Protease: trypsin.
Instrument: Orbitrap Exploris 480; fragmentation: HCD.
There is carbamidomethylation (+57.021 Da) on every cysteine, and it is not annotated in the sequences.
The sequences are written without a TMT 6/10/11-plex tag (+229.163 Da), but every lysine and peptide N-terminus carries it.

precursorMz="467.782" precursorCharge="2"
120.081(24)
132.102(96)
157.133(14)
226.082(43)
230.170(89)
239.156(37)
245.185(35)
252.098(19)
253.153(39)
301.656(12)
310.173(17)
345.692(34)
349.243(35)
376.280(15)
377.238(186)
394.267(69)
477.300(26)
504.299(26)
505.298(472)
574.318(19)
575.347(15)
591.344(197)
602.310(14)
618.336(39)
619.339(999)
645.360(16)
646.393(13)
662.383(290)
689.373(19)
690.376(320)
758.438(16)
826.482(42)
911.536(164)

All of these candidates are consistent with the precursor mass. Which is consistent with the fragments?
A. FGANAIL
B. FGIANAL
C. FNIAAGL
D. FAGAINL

The answer is A.

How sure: 98%
Peak assignments: 619.34 = b4, 505.30 = b3, 690.38 = b5, 662.38 = a5, 591.34 = a4, 377.24 = b1, 132.10 = y1, 230.17 = cleaved tag, 245.19 = y2, 349.24 = a1, 477.30 = a3, 120.08 = Imm-F, 602.31 = b4-NH3